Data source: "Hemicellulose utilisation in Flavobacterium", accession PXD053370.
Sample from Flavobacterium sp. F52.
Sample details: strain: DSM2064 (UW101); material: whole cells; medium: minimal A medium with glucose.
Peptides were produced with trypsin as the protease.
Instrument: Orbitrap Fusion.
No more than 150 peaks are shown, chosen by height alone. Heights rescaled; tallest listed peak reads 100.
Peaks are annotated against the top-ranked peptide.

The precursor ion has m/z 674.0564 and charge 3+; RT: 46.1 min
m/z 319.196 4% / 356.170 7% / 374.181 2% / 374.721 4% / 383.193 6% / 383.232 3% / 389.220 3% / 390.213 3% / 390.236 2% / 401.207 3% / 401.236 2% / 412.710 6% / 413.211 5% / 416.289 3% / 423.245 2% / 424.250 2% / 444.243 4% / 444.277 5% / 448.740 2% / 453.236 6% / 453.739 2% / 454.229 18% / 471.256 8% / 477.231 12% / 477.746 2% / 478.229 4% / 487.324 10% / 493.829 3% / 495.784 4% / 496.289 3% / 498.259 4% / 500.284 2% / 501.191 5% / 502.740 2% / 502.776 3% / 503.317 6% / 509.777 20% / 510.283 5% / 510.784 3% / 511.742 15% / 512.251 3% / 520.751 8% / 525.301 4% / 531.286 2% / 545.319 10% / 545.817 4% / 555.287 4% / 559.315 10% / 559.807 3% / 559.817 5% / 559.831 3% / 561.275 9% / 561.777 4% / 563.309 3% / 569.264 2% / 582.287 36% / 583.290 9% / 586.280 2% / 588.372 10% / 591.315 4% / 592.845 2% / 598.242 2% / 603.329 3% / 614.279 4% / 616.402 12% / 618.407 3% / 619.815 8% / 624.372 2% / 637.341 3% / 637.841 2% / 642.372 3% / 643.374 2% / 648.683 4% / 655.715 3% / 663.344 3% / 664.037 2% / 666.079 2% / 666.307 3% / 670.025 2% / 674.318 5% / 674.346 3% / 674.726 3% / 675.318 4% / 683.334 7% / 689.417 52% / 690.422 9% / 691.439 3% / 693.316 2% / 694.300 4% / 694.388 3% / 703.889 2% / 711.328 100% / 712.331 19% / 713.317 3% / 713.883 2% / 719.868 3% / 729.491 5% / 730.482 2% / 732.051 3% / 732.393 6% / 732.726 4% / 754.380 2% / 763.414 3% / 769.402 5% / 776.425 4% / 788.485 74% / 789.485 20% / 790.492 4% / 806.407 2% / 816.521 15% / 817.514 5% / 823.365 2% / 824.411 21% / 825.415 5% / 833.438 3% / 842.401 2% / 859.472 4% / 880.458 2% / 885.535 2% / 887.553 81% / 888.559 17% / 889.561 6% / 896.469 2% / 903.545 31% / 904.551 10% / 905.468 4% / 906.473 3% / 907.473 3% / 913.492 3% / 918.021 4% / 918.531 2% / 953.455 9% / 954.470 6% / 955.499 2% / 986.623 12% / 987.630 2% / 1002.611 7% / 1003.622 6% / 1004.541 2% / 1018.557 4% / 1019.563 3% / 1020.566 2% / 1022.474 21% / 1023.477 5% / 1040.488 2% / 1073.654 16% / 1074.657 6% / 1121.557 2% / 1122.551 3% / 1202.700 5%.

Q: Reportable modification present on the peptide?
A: No.

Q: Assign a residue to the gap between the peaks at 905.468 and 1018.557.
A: With a residue mass of 113.084, leucine or isoleucine (L/I) matches the gap of 113.089.

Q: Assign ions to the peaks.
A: y9 = 903.545, b9++ = 509.777, y8 = 816.521, y6 = 616.402, y9 isotope = 904.551, b10++ = 559.315, y10 = 1002.611, y10 isotope = 1003.622, b8++ = 453.236, y5 = 503.317, y7 = 729.491, b10++ isotope = 559.817, b9++ isotope = 510.283, b8 = 905.468, b9 = 1018.557, y3 = 319.196, b8-H2O++ = 444.243, b7 = 776.425, b5-H2O = 498.259, y17++ = 918.021, b13-NH3++ = 694.388, b9++ 2nd isotope = 510.784, b9 isotope = 1019.563, b8 isotope = 906.473, b12-H2O++ = 637.341, b6 = 663.344, b12-H2O++ isotope = 637.841, b8++ isotope = 453.739, b9 2nd isotope = 1020.566, y4 = 390.236, y9-H2O = 885.535

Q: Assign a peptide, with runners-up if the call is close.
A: GKSDKFIELVSSLILATAK
Probability correct: 99%

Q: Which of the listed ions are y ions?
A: y3, y4, y5, y6, y7, y8, y9, y10 and y17.